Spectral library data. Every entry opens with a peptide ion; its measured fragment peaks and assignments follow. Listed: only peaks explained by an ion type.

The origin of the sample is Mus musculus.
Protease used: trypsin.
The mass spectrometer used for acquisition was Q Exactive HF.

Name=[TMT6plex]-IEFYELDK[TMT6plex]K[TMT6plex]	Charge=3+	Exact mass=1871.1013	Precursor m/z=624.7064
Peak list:
120.081 (I=9) "imm. F"
136.076 (I=12) "imm. Y"
230.170 (I=100) "whole tag"
315.259 (I=13) "a1"
343.254 (I=12) "b1"
367.271 (I=14) "y2^2+"
376.276 (I=20) "y1"
424.784 (I=2) "y3^2+"
444.302 (I=5) "a2"
472.297 (I=18) "b2"
481.327 (I=3) "y4^2+"
586.377 (I=1) "int. LDK[TMT6plex]"
591.370 (I=4) "a3"
619.366 (I=8) "b3"
700.914 (I=2) "y7^2+"
733.534 (I=6) "y2"
754.436 (I=2) "a4"
765.435 (I=3) "y8^2+"
782.429 (I=5) "b4"
848.561 (I=2) "y3"
911.472 (I=8) "b5"
961.646 (I=2) "y4"
1024.552 (I=1) "b6"
1139.583 (I=7) "b7"
1253.753 (I=2) "y6"
$$$$
Confidence in the match: very strong

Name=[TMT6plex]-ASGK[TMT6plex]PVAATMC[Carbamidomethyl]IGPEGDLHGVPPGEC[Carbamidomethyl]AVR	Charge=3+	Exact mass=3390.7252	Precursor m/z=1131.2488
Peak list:
175.119 (I=15) "y1"
195.088 (I=8) "int. HG"
223.155 (I=2) "int. LH-28"
227.103 (I=3) "int. PE"
230.170 (I=46) "whole tag"
251.150 (I=3) "int. LH"
273.213 (I=6) "a1"
284.124 (I=8) "int. GPE"
294.157 (I=2) "int. HGV"
301.207 (I=8) "b1"
308.172 (I=6) "int. LHG"
331.144 (I=2) "int. C[Carbamidomethyl]IG"
345.225 (I=3) "y3"
347.102 (I=2) "int. GEC[Carbamidomethyl]"
381.177 (I=8) "int. PPGE"
388.240 (I=3) "b2"
399.151 (I=7) "int. PEGD"
401.763 (I=6) "b4^2+"
423.199 (I=2) "int. GDLH"
443.217 (I=2) "y8^2+"
445.261 (I=2) "b3"
488.229 (I=3) "y4-17"
499.824 (I=15) "b6^2+"
505.255 (I=15) "y4"
535.342 (I=20) "b7^2+"
570.861 (I=17) "b8^2+"
599.371 (I=4) "int. SGK[TMT6plex]P"
612.247 (I=3) "int. PPGEC[Carbamidomethyl]A"
612.379 (I=9) "b9-18^2+"
621.385 (I=33) "b9^2+"
686.905 (I=20) "b10^2+"
691.319 (I=4) "y6"
766.920 (I=17) "b11^2+"
774.525 (I=14) "a4"
788.373 (I=15) "y7"
802.519 (I=27) "b4"
823.463 (I=3) "b12^2+"
851.975 (I=3) "b13^2+"
867.414 (I=3) "y8-18"
868.397 (I=20) "y8-17"
885.425 (I=100) "y8"
965.024 (I=2) "b15^2+"
970.645 (I=6) "a6"
984.495 (I=7) "y9"
998.641 (I=9) "b6"
1041.516 (I=26) "y10"
1041.682 (I=2) "a7"
1051.044 (I=7) "b17^2+"
1069.678 (I=7) "b7"
1140.714 (I=3) "b8"
1178.574 (I=8) "y11"
1204.626 (I=6) "b20^2+"
1213.764 (I=2) "a9"
1241.761 (I=8) "b9"
1291.659 (I=13) "y12"
1372.802 (I=3) "b10"
1463.705 (I=3) "y14"
1504.835 (I=2) "a11"
1532.831 (I=7) "b11"
1689.799 (I=3) "y16"
1746.817 (I=7) "y17"
$$$$
Confidence in the match: very strong

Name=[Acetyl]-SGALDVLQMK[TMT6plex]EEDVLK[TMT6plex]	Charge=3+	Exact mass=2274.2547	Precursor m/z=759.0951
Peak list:
157.134 (I=3) "int. AL-28"
169.061 (I=64) "b2-18"
185.129 (I=2) "int. AL"
185.165 (I=3) "int. VL-28"
187.071 (I=33) "b2"
213.160 (I=2) "int. VL"
229.118 (I=12) "int. LD"
230.114 (I=34) "a3"
230.170 (I=100) "whole tag"
240.098 (I=11) "b3-18"
242.150 (I=9) "int. LQ"
258.109 (I=100) "b3"
300.155 (I=8) "int. ALD"
328.186 (I=6) "int. LDV"
353.182 (I=2) "b4-18"
357.177 (I=24) "int. GALD"
359.249 (I=2) "y1-17"
371.193 (I=26) "b4"
376.276 (I=66) "y1"
468.209 (I=9) "b5-18"
486.220 (I=21) "b5"
487.307 (I=9) "int. K[TMT6plex]E"
489.305 (I=2) "int. MK[TMT6plex]"
489.360 (I=35) "y2"
585.288 (I=6) "b6"
588.429 (I=24) "y3"
617.363 (I=7) "int. QMK[TMT6plex]"
659.903 (I=9) "y7^2+"
703.456 (I=11) "y4"
725.424 (I=10) "y8^2+"
730.449 (I=3) "int. LQMK[TMT6plex]"
731.376 (I=8) "int. K[TMT6plex]EED"
780.939 (I=6) "y9-17^2+"
789.451 (I=2) "y9^2+"
832.501 (I=5) "y5"
845.995 (I=6) "y10^2+"
943.531 (I=3) "y6-18"
961.543 (I=6) "y6"
$$$$
Confidence in the match: very strong

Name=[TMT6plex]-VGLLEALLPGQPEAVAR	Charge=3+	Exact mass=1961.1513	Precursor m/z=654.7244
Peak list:
155.081 (I=13) "int. PG"
175.119 (I=35) "y1"
227.103 (I=8) "int. PE"
230.170 (I=100) "whole tag"
283.140 (I=39) "int. PGQ"
298.139 (I=15) "int. PEA"
329.238 (I=8) "b1"
386.259 (I=9) "b2"
499.344 (I=46) "b3"
612.429 (I=39) "b4"
642.357 (I=45) "y6"
741.471 (I=100) "b5"
812.509 (I=67) "b6"
924.489 (I=71) "y9"
925.592 (I=23) "b7"
$$$$
Confidence in the match: very strong